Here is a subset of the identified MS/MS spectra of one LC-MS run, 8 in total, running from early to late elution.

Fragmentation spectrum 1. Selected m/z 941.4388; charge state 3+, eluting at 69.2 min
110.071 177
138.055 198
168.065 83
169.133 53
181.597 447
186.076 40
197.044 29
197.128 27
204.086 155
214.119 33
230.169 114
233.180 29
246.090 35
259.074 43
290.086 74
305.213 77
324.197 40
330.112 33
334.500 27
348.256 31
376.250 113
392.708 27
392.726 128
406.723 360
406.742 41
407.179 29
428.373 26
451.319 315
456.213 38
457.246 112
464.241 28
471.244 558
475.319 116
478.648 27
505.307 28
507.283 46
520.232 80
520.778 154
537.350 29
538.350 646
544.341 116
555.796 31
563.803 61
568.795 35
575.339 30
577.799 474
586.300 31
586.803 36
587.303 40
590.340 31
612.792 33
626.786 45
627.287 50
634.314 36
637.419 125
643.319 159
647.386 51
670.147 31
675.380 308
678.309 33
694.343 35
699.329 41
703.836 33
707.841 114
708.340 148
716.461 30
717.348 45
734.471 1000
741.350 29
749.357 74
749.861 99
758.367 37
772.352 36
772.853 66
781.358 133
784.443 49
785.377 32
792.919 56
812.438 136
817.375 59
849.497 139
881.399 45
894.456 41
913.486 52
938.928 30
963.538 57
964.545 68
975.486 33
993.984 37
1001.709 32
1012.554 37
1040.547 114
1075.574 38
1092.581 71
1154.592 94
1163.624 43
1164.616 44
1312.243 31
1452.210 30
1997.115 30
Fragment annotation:
imm. H: 110.071
int(PV-CO): 169.133
int(PV): 197.128
int(VN): 214.119
int(NM): 246.090
cleaved tag: 305.213
a1: 348.256
b1: 376.250
b5-H3PO4^2+: 406.723
y1: 451.319
b6-H3PO4^2+: 471.244
b2: 475.319
b6^2+: 520.232
b7-H3PO4^2+: 520.778
y2: 538.350
b3-H3PO4: 544.341
b8-H3PO4^2+: 577.799
b8^2+: 626.786
b8^2+ M+1: 627.287
y3: 637.419
b9-H3PO4^2+: 643.319
b4-H3PO4: 675.380
b10-H3PO4^2+: 707.841
b10-H3PO4^2+ M+1: 708.340
y4-H2O: 716.461
y4: 734.471
b11-H3PO4^2+: 781.358
b5-H3PO4: 812.438
y5: 849.497
b13-H3PO4^2+: 881.399
y6: 963.538
y6 M+1: 964.545
b7-H3PO4: 1040.547
y7: 1092.581
b8-H3PO4: 1154.592
y8: 1163.624
Candidates:
1. [TMTpro]-AVS[Phospho]MHEVNMEM[Oxidation]AENDPVSK[TMTpro] - 0.99
Modifications: a TMTpro tag on the N-terminus, phosphorylation on S3, oxidation on M11 and a TMTpro tag on K19

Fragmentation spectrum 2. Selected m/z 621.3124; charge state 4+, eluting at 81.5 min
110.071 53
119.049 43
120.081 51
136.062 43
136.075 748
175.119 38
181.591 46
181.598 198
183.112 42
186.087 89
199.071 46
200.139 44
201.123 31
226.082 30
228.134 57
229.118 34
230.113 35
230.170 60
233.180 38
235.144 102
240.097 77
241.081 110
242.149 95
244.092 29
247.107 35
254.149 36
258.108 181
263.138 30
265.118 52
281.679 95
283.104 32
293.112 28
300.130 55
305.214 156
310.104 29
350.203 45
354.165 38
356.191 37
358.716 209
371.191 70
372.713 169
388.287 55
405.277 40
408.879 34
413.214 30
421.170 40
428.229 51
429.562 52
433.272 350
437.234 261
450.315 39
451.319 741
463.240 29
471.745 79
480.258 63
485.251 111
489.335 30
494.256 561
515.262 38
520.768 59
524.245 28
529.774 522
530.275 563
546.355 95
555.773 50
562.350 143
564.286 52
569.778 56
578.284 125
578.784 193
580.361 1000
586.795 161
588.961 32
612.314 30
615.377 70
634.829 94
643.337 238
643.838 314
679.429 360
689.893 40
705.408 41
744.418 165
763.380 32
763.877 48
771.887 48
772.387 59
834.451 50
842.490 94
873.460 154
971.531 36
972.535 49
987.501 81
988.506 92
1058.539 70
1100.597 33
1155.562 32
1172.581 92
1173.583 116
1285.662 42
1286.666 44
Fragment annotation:
imm. Y: 136.075
y2-H2O^2+: 281.679
int(NAN): 300.130
cleaved tag: 305.214
int(NLQ): 356.191
int(LQE): 371.191
a1: 405.277
int(NANL): 413.214
int(QEY): 421.170
b1: 433.272
y1: 451.319
b2: 546.355
y2-H2O: 562.350
y2: 580.361
b3-H3PO4: 615.377
y3: 679.429
b4-H3PO4: 744.418
y4: 842.490
b5-H3PO4: 873.460
y5: 971.531
b6-H3PO4: 987.501
b6-H3PO4 M+1: 988.506
b7-H3PO4: 1058.539
b8-H3PO4: 1172.581
b8-H3PO4 M+1: 1173.583
b9-H3PO4: 1285.662
b9-H3PO4 M+1: 1286.666
Candidates:
1. [TMTpro]-QLS[Phospho]EENANLQEYVEK[TMTpro] - 0.99
Modifications: a TMTpro tag on the N-terminus, phosphorylation on S3 and a TMTpro tag on K15

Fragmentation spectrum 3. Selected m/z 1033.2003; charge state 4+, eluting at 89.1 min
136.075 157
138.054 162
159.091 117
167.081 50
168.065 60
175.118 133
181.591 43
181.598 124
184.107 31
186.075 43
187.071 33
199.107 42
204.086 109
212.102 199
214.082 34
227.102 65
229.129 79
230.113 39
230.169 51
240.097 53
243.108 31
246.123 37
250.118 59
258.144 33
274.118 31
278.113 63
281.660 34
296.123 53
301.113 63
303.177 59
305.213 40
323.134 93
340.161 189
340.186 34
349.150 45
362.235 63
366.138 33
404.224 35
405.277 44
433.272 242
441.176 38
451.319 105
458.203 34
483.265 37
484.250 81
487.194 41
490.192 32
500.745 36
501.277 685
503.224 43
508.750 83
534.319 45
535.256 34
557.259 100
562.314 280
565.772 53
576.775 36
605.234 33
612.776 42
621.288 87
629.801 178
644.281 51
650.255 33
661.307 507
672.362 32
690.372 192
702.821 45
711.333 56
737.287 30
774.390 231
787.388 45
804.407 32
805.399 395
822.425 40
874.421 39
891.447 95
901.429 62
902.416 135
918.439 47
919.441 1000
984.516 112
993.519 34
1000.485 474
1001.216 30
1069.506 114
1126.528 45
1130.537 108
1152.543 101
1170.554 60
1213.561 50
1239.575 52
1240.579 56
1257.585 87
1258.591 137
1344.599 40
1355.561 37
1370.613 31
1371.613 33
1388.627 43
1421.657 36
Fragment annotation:
imm. Y: 136.075
imm. W: 159.091
y1: 175.118
int(NP-CO): 184.107
int(GE): 187.071
int(PT): 199.107
int(NP): 212.102
int(PE): 227.102
int(TQ): 230.113
int(NQ): 243.108
int(SW-CO): 246.123
int(NY-CO): 250.118
int(SGL): 258.144
int(SW): 274.118
int(NY): 278.113
int(GEN): 301.113
y2: 303.177
cleaved tag: 305.213
int(PNQ): 340.161
int(PEL): 340.186
int(NYA): 349.150
b1: 362.235
y3: 404.224
a2: 405.277
b2: 433.272
y4-H2O: 483.265
y4-NH3: 484.250
int(WGEN): 487.194
y8^2+: 500.745
y4: 501.277
int(PNQY): 503.224
a3: 534.319
y9-H3PO4^2+: 535.256
b3: 562.314
y5-NH3: 644.281
y5: 661.307
b4-H2O: 672.362
b4: 690.372
y6: 774.390
b5-H2O: 787.388
b5: 805.399
a6: 891.447
b6-H2O: 901.429
b6-NH3: 902.416
b6: 919.441
y8: 1000.485
y9-H3PO4: 1069.506
b8: 1130.537
y10-H3PO4: 1170.554
b9-H2O: 1240.579
y11-H3PO4: 1257.585
b9: 1258.591
y11: 1355.561
y12-H3PO4: 1388.627
b10: 1421.657
Candidates:
1. [TMTpro]-GAEQDNPNQYSWGENYAASSGLMSTS[Phospho]PELC[Carbamidomethyl]PTQR - 0.99
Modifications: a TMTpro tag on the N-terminus, phosphorylation on S26 and carbamidomethylation on C30

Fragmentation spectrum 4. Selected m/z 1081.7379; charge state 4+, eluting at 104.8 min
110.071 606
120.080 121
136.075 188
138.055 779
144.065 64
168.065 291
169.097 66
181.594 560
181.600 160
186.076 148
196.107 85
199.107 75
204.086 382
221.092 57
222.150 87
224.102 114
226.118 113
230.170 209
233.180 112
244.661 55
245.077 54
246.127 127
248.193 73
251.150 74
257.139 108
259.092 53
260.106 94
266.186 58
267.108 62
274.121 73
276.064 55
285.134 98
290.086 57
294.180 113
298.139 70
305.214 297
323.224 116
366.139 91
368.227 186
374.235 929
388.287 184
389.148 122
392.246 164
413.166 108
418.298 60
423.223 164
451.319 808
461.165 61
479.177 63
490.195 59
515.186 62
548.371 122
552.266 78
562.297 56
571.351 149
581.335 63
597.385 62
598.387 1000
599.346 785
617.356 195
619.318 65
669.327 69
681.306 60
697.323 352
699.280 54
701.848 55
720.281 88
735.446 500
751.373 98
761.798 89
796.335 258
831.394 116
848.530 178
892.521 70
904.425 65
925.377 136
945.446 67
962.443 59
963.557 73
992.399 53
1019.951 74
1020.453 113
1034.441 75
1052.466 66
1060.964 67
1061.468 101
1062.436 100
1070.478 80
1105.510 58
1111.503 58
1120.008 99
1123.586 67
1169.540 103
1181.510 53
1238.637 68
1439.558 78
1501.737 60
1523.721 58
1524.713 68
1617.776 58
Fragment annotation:
imm. H: 110.071
imm. F: 120.080
imm. Y: 136.075
int(PPV): 294.180
cleaved tag: 305.214
y3^2+: 368.227
int(C[Carbamidomethyl]LD): 389.148
int(PPVE): 423.223
y1: 451.319
int(FDDT): 479.177
int(C[Carbamidomethyl]LDT): 490.195
int(HFDD): 515.186
int(PPVEE): 552.266
y6^2+: 562.297
y2: 598.387
b3-H3PO4: 599.346
y7^2+: 619.318
a3: 669.327
int(PPVEEE): 681.306
b3: 697.323
int(PVEEED): 699.280
y3: 735.446
y9^2+: 751.373
y4: 848.530
b6-H3PO4: 892.521
b13-H3PO4^2+: 904.425
y12^2+: 945.446
y5: 963.557
y6: 1123.586
y9: 1501.737
b11-H3PO4: 1523.721
b11-H3PO4 M+1: 1524.713
Candidates:
1. [TMTpro]-S[Phospho]PQPPVEEEDEHFDDTVVC[Carbamidomethyl]LDTYNC[Carbamidomethyl]DLHFK[TMTpro] - 0.90
Modifications: a TMTpro tag on the N-terminus, phosphorylation on S1, carbamidomethylation on C19, carbamidomethylation on C25 and a TMTpro tag on K30

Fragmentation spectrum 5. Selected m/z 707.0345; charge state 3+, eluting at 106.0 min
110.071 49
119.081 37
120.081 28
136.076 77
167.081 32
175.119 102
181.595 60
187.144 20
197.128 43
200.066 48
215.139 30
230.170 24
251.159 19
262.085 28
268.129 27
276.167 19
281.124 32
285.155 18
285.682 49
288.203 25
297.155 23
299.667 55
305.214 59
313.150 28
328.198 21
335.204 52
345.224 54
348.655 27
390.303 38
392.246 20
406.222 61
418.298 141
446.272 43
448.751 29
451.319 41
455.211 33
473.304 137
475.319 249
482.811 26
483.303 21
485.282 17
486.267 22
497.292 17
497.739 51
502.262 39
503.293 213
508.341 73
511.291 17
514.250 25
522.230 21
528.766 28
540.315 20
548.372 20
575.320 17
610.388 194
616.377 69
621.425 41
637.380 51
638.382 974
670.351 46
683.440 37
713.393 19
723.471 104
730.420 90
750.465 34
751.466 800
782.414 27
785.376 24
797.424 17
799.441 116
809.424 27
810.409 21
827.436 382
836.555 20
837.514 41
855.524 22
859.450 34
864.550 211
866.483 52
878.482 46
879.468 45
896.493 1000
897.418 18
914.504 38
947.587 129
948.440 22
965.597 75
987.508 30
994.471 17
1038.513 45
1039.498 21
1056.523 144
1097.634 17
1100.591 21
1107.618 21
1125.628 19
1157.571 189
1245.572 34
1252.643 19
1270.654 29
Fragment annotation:
imm. Y: 136.076
y1: 175.119
int(LT-CO): 187.144
int(LT-H2O): 197.128
int(LT): 215.139
int(TC[Carbamidomethyl]): 262.085
int(NLG): 285.155
y2: 288.203
cleaved tag: 305.214
y3-NH3: 328.198
y3: 345.224
a1: 390.303
b1: 418.298
y4: 446.272
y9-H3PO4^2+: 448.751
b2: 475.319
y5-H2O: 485.282
y5-NH3: 486.267
y9^2+: 497.739
y5: 503.293
y10-H3PO4^2+: 528.766
a3: 610.388
y6: 616.377
b3: 638.382
y7-NH3: 713.393
a4: 723.471
y7: 730.420
b4: 751.466
y8-H3PO4: 799.441
a5: 836.555
b5: 864.550
y9-H3PO4: 896.493
y8: 897.418
b6-H2O: 947.587
b6: 965.597
y9: 994.471
y10-H3PO4: 1056.523
a7: 1097.634
b7-H2O: 1107.618
b7: 1125.628
y11-H3PO4: 1157.571
y12-H3PO4: 1270.654
Candidates:
1. [TMTpro]-LGYILTC[Carbamidomethyl]PS[Phospho]NLGTGLR - 0.99
Modifications: a TMTpro tag on the N-terminus, carbamidomethylation on C7 and phosphorylation on S9

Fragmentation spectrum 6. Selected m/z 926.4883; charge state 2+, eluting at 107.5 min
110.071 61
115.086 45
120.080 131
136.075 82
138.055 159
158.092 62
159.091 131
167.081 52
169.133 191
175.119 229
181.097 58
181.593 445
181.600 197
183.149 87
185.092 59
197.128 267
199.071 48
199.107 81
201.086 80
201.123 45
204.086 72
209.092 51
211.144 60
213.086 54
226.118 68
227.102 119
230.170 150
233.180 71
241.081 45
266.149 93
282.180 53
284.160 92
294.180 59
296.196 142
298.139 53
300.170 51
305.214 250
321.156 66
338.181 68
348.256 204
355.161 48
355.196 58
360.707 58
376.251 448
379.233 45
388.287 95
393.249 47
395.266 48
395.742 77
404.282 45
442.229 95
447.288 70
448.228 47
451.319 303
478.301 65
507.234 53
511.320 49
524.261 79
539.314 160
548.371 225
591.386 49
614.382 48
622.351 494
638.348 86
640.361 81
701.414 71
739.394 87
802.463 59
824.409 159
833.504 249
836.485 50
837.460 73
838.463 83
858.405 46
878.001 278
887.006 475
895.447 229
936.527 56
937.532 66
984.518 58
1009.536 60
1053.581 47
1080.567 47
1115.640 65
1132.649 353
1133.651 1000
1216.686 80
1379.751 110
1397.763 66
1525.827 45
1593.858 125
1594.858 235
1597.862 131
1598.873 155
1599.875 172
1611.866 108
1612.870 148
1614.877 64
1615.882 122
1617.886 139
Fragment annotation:
imm. Y: 136.075
y1-NH3: 158.092
imm. W: 159.091
y1: 175.119
int(PVV): 296.196
cleaved tag: 305.214
y2-NH3: 321.156
y2: 338.181
a1: 348.256
b1: 376.251
int(PVVV): 395.266
y3-NH3: 507.234
a2: 511.320
y3: 524.261
b2: 539.314
b3-H3PO4: 622.351
y6: 837.460
y7: 936.527
y7 M+1: 937.532
y9: 1132.649
Candidates:
1. [TMTpro]-AYT[Phospho]PVVVTLWYR - 0.99
Modifications: a TMTpro tag on the N-terminus and phosphorylation on T3

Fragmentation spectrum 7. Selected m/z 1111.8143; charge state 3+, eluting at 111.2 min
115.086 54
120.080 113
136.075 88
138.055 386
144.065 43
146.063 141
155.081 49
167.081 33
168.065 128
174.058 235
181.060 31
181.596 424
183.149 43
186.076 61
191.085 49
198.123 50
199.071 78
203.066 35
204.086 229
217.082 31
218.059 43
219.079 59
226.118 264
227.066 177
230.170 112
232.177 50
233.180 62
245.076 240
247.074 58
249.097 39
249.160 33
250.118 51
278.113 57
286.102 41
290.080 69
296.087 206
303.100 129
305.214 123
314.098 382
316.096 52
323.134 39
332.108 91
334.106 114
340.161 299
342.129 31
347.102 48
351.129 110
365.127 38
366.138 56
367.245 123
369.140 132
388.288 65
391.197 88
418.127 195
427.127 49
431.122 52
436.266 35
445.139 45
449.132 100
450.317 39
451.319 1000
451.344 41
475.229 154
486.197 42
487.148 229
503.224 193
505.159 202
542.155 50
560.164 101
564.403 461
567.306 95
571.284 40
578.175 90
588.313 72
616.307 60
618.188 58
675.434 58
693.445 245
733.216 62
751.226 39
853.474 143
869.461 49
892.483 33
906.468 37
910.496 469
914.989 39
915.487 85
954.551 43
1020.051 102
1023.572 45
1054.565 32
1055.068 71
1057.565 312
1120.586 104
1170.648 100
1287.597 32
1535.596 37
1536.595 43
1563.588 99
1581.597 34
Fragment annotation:
imm. F: 120.080
imm. Y: 136.075
a1: 146.063
b1: 174.058
int(SM-CO): 191.085
int(PQ-CO): 198.123
int(DS): 203.066
int(ED-CO): 217.082
int(GC[Carbamidomethyl]): 218.059
int(SM): 219.079
int(PQ): 226.118
int(ED-H2O): 227.066
int(ED): 245.076
int(MD): 247.074
int(NY-CO): 250.118
int(NY): 278.113
int(C[Carbamidomethyl]E): 290.080
b2: 303.100
cleaved tag: 305.214
int(EDS-H2O): 314.098
int(DSM-H2O): 316.096
int(EDS): 332.108
int(DSM): 334.106
int(PQN): 340.161
int(GC[Carbamidomethyl]E): 347.102
int(FGC[Carbamidomethyl]): 365.127
int(PLR): 367.245
int(NYL): 391.197
b3: 418.127
int(DSMD): 449.132
y1: 451.319
b4-H2O: 487.148
int(PQNY): 503.224
b4: 505.159
y2: 564.403
int(PQNYL): 616.307
b5-H2O: 618.188
y3-H2O: 675.434
y3: 693.445
b6-H2O: 733.216
b6: 751.226
y4: 853.474
y5-H2O: 892.483
y12-NH3^2+: 906.468
y5: 910.496
y12^2+: 914.989
y14^2+: 1020.051
y15-H3PO4^2+: 1054.565
y15-H3PO4^2+ M+1: 1055.068
y6: 1057.565
y7: 1170.648
b13-H3PO4: 1563.588
Candidates:
1. [Acetyl]-MEDSMDMDMS[Phospho]PLRPQNYLFGC[Carbamidomethyl]ELK[TMTpro] - 0.99
Modifications: acetylation on the N-terminus, phosphorylation on S10, carbamidomethylation on C21 and a TMTpro tag on K24

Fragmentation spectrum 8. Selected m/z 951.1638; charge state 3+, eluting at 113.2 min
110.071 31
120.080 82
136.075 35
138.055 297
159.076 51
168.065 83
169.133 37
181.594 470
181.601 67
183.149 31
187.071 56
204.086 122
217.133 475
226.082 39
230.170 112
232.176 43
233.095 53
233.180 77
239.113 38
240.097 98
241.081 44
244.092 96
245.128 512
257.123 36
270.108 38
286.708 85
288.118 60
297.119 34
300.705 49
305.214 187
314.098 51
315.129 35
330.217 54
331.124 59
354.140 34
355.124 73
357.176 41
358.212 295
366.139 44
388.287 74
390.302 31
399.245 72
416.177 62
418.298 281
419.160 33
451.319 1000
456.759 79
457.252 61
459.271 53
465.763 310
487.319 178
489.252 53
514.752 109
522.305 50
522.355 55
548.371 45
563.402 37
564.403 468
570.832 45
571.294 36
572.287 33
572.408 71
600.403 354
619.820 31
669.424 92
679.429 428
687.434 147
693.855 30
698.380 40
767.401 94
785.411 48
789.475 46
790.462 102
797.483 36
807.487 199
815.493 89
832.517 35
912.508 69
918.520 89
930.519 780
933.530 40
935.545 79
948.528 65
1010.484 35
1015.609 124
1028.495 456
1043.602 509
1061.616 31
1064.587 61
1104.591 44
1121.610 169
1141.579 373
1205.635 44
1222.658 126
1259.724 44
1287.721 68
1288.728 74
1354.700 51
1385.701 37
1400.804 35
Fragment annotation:
imm. F: 120.080
int(TG): 159.076
int(GE): 187.071
int(PF-CO): 217.133
int(MT): 233.095
int(QD): 244.092
int(PF): 245.128
int(QQ): 257.123
int(TGE-H2O): 270.108
int(TGE): 288.118
int(GEQ-H2O): 297.119
cleaved tag: 305.214
int(GEQ): 315.129
int(SQD): 331.124
int(QDL): 357.176
int(LPF): 358.212
a1: 390.302
int(TGEQ): 416.177
b1: 418.298
int(MTGE): 419.160
y1: 451.319
y5-H2O^2+: 459.271
b2-H3PO4: 487.319
int(PFLM): 489.252
y2: 564.403
b3-H3PO4: 600.403
y3: 679.429
b4-H3PO4: 687.434
b3: 698.380
b4-H2O: 767.401
b4: 785.411
y4-H2O: 789.475
y4-NH3: 790.462
y4: 807.487
b5-H3PO4: 815.493
b6-H3PO4: 930.519
y5: 935.545
b6-H2O: 1010.484
b6: 1028.495
b7-H3PO4: 1043.602
y6: 1064.587
y7-NH3: 1104.591
y7: 1121.610
b7: 1141.579
y8-NH3: 1205.635
y8: 1222.658
b9-H3PO4: 1287.721
b9-H3PO4 M+1: 1288.728
b9: 1385.701
b10-H3PO4: 1400.804
Candidates:
1. [TMTpro]-LS[Phospho]LSQDLPFLMTGEQQDLK[TMTpro] - 0.99
Modifications: a TMTpro tag on the N-terminus, phosphorylation on S2 and a TMTpro tag on K19

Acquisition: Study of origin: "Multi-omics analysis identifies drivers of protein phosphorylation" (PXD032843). Origin (species): Mus musculus. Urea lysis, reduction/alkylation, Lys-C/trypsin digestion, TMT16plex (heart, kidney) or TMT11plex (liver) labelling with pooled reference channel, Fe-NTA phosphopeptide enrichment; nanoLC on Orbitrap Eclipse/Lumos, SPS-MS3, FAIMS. Sample details: strain: Collaborative Cross strains (mixed in multiplex); material: heart; treatment: fasted 6 hours; extract: Fe-NTA phosphopeptide enrichment; multiplexed samples: male and female mice of 58 Collaborative Cross strains plus pooled reference. Proteolysis: trypsin. Dissociation method: HCD.